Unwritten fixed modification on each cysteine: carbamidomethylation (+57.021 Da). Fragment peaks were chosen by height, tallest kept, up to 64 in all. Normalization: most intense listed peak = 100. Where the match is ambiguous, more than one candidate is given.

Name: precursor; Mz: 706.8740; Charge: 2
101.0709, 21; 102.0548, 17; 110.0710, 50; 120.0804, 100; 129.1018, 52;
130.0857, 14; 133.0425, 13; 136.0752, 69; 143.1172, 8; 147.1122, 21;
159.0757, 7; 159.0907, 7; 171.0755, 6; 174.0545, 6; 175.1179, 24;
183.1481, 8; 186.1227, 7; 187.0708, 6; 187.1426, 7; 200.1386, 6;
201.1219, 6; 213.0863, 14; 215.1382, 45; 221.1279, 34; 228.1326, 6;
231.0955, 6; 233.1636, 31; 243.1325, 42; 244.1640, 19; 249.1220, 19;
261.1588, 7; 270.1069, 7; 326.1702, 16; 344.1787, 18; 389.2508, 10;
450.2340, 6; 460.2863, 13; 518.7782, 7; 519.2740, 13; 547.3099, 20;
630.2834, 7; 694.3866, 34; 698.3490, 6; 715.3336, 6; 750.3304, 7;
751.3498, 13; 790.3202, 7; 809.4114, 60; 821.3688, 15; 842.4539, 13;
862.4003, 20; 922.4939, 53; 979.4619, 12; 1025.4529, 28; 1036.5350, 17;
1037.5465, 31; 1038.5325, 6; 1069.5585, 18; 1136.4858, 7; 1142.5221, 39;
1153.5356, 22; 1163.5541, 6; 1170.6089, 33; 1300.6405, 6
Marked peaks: 120.0804 = Imm-F | 809.4114 = y8 | 922.4939 = y9 | 129.1018 = y1-H2O | 215.1382 = a2 | 243.1325 = b2 | 694.3866 = y7 | 221.1279 = internal TF-CO | 1170.6089 = y11 | 233.1636 = internal FL-CO | 147.1122 = y1 | 547.3099 = y6 | 249.1220 = internal TF | 1069.5585 = y10 | 344.1787 = b3 | 102.0548 = Imm-E | 326.1702 = b3-H2O | 213.0863 = internal ET-H2O | 130.0857 = y1-NH3 | 460.2863 = y5 | 389.2508 = y4 | 261.1588 = internal FL | 186.1227 = internal GK | 159.0757 = internal SA | 231.0955 = internal ET | 698.3490 = parent-NH3++
Leading candidate: LETFLDFSAGGKK
Assignment confidence: 99%
Elemental formula: C65H101N15O20
Monoisotopic mass: 1411.7347 Da
Mass error: -0.9 ppm
Matched intensity: 56%
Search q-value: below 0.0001
Protein match: Uncharacterized protein (MEDL_53270, A0A8S3UF80)
Residues: 231-243
Neutral mass: 1411.733 Da
Residues whose order the peaks leave open: L1-E2, G10-K12

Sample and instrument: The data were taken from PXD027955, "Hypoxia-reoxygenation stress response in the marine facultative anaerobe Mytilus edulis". Derived from Mytilus edulis. Protein cleavage by trypsin. Instrument | Q Exactive.